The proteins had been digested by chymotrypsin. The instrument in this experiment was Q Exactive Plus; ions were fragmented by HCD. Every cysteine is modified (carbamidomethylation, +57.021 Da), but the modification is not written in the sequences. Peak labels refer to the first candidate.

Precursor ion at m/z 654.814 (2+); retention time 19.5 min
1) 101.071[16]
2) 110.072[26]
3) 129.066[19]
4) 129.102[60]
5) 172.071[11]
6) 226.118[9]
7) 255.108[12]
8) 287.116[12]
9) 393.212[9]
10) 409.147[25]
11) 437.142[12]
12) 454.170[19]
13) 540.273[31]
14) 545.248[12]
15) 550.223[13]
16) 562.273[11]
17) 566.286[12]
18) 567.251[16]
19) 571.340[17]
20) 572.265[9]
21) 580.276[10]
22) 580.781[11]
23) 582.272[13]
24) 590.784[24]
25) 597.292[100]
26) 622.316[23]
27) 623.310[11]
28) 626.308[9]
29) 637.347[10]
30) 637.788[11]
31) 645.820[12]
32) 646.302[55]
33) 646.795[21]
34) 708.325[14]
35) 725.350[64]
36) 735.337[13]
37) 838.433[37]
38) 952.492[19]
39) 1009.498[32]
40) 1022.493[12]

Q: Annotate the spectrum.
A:
- 287.116: y(2)
- 540.273: y(4)
- 597.292: y(5)
- 725.350: y(6)
- 838.433: y(7)
- 1009.498: y(9)
- 562.273: y(10)^2
- 590.784: y(11)^2
- 626.308: y(12)^2
- 129.066: b(2)
- 708.325: y(6)-17
- 582.272: y(11)-17^2
- 454.170: b(6)-17
- 567.251: b(7)-17
- 101.071: a(2)
- 646.302: precursor-17^2
- 172.071: int(GN)
- 110.072: imm H

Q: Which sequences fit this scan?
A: GAGNGNLQGPRHM (0.99)

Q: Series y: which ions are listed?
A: y2, y4, y5, y6, y7, y9, y10, y11 and y12.